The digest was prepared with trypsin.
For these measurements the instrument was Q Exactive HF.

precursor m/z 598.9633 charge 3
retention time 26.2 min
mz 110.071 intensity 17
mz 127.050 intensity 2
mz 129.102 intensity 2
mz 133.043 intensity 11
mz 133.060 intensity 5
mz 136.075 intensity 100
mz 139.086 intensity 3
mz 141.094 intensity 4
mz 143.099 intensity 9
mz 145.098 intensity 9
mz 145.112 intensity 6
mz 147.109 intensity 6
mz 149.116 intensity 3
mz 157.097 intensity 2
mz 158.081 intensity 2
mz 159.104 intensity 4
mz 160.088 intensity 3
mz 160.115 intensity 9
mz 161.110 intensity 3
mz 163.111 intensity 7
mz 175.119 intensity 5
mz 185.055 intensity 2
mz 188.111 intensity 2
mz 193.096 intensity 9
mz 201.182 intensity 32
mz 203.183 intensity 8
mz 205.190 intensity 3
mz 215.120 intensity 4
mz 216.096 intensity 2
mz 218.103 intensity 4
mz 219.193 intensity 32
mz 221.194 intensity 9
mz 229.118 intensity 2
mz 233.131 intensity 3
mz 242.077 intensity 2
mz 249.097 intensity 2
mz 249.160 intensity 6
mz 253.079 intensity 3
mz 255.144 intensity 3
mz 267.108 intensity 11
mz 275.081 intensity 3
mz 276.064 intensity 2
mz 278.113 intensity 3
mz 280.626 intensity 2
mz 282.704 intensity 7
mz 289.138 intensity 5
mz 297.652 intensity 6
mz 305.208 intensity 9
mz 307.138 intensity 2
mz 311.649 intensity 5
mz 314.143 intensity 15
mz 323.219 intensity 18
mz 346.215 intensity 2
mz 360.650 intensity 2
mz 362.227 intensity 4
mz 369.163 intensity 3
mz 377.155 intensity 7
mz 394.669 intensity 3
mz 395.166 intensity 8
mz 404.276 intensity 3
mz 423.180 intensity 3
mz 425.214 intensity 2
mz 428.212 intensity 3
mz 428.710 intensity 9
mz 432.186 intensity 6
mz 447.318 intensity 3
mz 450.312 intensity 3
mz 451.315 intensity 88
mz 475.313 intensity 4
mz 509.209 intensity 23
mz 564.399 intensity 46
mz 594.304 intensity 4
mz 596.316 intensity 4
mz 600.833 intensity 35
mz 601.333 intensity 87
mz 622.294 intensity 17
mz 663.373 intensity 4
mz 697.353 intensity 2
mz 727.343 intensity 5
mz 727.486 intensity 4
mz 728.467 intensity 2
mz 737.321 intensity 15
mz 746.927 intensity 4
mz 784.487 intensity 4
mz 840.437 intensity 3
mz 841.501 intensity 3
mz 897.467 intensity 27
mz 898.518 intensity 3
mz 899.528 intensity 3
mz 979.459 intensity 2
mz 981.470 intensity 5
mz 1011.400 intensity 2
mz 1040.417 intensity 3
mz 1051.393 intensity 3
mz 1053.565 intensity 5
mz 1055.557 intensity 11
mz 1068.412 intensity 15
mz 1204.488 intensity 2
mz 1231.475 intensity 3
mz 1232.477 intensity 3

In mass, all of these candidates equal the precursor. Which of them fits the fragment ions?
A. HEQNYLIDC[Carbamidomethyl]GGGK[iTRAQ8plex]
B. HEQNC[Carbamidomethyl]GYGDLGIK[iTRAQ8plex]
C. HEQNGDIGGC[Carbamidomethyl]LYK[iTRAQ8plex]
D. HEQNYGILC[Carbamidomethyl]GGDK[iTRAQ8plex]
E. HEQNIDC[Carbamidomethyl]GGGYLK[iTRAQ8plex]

Option E. b and y ion matches: 4 for A, 7 for B, 5 for C, 4 for D and 16 for E.

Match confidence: very strong
Fragment ions: Y immonium = 136.075; y_1 = 451.315; y_2 = 564.399; b_4 = 509.209; b_5 = 622.294; H immonium = 110.071; b_6 = 737.321; b_10 = 1068.412; C(cam) immonium = 133.043; b_2 = 267.108; b_3 = 395.166; y_2++ = 282.704; b_3-H2O = 377.155; b_5++ = 311.649; y_4 = 784.487; internal C[Carbamidomethyl]GG = 275.081; b_11 isotope = 1232.477; b_10-NH3 = 1051.393; b_6++ = 369.163; b_11 = 1231.475; y_6 isotope = 899.528; y_6 = 898.518; y_5 = 841.501; internal GGY = 278.113; a_10 = 1040.417; b_2-H2O = 249.097; b_9 = 1011.400; b_6-NH3++ = 360.650; internal ID = 229.118; internal DC[Carbamidomethyl] = 276.064